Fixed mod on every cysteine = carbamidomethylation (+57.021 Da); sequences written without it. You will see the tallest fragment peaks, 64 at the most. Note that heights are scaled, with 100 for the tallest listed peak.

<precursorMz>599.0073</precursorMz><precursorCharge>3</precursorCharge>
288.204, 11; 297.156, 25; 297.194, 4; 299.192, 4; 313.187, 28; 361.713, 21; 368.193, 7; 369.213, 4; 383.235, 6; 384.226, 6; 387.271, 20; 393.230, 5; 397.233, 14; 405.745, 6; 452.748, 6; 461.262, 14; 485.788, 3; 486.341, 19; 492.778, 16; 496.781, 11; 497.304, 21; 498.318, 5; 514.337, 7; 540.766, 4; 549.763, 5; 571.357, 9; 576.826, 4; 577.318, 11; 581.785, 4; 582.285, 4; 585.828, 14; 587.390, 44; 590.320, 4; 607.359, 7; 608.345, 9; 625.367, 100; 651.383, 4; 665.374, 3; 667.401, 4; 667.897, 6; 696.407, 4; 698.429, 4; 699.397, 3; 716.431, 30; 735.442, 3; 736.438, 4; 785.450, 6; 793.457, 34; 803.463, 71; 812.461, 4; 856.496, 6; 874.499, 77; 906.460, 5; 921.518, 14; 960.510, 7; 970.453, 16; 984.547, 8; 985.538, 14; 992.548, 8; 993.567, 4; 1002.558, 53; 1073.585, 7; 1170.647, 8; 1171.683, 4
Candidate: KPASIQPAQASETVVLR
Confidence in the match: almost certain
Modifications: none
Formula: C78H135N23O25
Calculated mass: 1793.9999 Da
Error: +0.1 ppm
Intensity explained: 84%
Backbone bonds with an ion: 13 of 16
Taxon: Myxococcus xanthus
Neutral mass: 1794.000 Da
Marked peaks: y2 = 288.204; int. QPA = 297.156; b3 = 297.194; b6 2+ = 313.187; b7 2+ = 361.713; int. PAQA = 368.193; int. PASI = 369.213; b4 = 384.226; y3 = 387.271; y7-H2O 2+ = 393.230; b8 2+ = 397.233; b9-NH3 2+ = 452.748; b9 2+ = 461.262; y4 = 486.341; y9-H2O 2+ = 492.778; b10 2+ = 496.781; b5 = 497.304; y11-H2O 2+ = 576.826; y11-NH3 2+ = 577.318; y11 2+ = 585.828; y5 = 587.390; b6-H2O = 607.359; b6-NH3 = 608.345; b6 = 625.367; y6-NH3 = 699.397; y6 = 716.431; y7-H2O = 785.450; b8 = 793.457; y7 = 803.463; y8-H2O = 856.496; y8 = 874.499; b9 = 921.518; y9-H2O = 984.547; y9-NH3 = 985.538; b10 = 992.548; y9 = 1002.558; y11 = 1170.647

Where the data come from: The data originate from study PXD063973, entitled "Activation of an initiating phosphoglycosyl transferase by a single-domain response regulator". Organism: Myxococcus xanthus DK 1622. The sample: strain: DK1622 background; material: cells. Proteins were digested with trypsin. The spectra come from Orbitrap Exploris 480, and fragmentation was by HCD.